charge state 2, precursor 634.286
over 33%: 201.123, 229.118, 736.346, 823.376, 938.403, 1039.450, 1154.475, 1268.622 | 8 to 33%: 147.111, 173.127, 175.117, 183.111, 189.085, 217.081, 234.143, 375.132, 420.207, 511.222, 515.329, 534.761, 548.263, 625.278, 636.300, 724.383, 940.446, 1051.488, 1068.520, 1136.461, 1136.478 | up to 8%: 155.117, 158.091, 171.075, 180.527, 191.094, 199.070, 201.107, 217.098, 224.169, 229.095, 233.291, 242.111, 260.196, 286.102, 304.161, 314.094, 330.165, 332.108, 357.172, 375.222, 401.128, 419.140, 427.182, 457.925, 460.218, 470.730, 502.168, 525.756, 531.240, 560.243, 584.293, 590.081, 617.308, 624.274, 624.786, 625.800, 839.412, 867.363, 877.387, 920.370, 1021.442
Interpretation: IDTDSTSQGESK - 99%
Modifications: none | Formula: C49H82N14O25 | Monoisotopic mass: 1266.5576 Da | From protein: E3 SUMO-protein ligase RanBP2 (RANBP2, P49792) | Protein's organism: Homo sapiens | Measured neutral mass: 1266.557 Da | Cleavage: one end was not made by the enzyme | Residues whose order the peaks leave open: T6-S7, G9-E10
Peak assignments:
m/z 1039.450: y10
m/z 1154.475: y11
m/z 823.376: y8
m/z 229.118: b2
m/z 938.403: y9
m/z 201.123: a2
m/z 736.346: y7
m/z 420.207: y4
m/z 234.143: y2
m/z 217.081: int. DT
m/z 625.278: parent-H2O²⁺
m/z 511.222: y10-H2O²⁺
m/z 147.111: y1
m/z 548.263: y5
m/z 189.085: int. ST
m/z 171.075: int. ST-H2O
m/z 330.165: b3
m/z 1021.442: y10-H2O
m/z 531.240: y5-NH3
m/z 199.070: int. DT-H2O
m/z 332.108: int. DTD
m/z 427.182: b4-H2O
m/z 419.140: int. DTDS

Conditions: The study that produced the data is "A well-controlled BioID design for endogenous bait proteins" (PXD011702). Derived from Homo sapiens. Recorded for this sample: strain: HCT116; material: cells; treatment: doxorubicin and biotin; dose: doxorubicin 1 µM; biotin 50 µM; time: 24 h; medium: McCoy's 5A with dialyzed FBS; extract: streptavidin enrichment of biotinylated proteins. Peptides were generated by digestion with trypsin. Tandem mass spectra were obtained on Q Exactive. Charge deconvolution was applied to those fragments whose charge was readable.